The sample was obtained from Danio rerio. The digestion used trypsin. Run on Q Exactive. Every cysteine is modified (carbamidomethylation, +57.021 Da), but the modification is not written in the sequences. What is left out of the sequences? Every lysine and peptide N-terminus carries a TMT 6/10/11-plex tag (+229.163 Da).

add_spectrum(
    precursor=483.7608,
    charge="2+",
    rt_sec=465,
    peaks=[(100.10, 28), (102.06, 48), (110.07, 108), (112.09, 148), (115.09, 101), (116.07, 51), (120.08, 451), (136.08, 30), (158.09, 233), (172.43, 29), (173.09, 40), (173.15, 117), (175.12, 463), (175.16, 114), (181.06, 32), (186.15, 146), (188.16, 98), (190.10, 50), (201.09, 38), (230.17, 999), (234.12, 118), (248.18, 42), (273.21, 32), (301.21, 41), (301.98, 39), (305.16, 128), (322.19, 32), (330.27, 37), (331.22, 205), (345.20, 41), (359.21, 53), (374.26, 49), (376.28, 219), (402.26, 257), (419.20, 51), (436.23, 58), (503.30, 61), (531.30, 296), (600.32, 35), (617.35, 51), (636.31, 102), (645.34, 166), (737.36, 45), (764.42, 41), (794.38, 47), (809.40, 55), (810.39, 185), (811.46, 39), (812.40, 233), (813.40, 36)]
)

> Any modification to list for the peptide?
No.

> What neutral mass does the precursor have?
Evaluating 2 × (m/z − 1.00728) gives 965.507 Da.

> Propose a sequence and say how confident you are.
TAAGDFR - good

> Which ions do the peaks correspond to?
y1 175.12, y2 322.19, y6 636.31, b1 331.22, b2 402.26, b5 645.34, y1-17 158.09, y2-17 305.16, y3-18 419.20, a2 374.26, a5 617.35, immonium R-17 112.09, immonium F 120.08, tag ion 230.17

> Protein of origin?
Dishevelled segment polarity protein 3a (dvl3a, B8JMI2), residues 583 to 589.